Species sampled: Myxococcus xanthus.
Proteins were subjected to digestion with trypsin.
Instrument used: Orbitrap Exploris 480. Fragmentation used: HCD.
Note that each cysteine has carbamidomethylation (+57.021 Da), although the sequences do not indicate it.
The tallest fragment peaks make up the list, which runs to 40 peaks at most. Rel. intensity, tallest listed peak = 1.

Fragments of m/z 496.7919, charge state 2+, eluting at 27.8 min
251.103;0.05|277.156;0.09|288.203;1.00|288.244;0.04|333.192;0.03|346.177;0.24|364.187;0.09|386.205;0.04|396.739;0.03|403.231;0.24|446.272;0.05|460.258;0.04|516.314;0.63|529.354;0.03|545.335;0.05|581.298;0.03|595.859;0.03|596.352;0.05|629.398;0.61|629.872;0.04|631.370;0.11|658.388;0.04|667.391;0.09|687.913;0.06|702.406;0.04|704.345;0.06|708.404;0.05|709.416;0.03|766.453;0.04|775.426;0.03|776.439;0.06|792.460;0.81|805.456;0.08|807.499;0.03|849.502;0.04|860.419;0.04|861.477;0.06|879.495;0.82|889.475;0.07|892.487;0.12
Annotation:
288.203 y2
879.495 y7
792.460 y6
516.314 y4
629.398 y5
403.231 y3
346.177 b3-H2O
277.156 int(YL)
364.187 b3
861.477 y7-H2O
251.103 int(SY)
386.205 y3-NH3
396.739 y6 2+
Suggested sequence: LSYLLDLR (prob. 0.99)
Modifications: none
Elemental formula: C46H77N11O13
Mass error: -1.0 ppm
Bonds covered: 6 of 7
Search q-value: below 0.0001
Residues the ladder does not order: L7-R8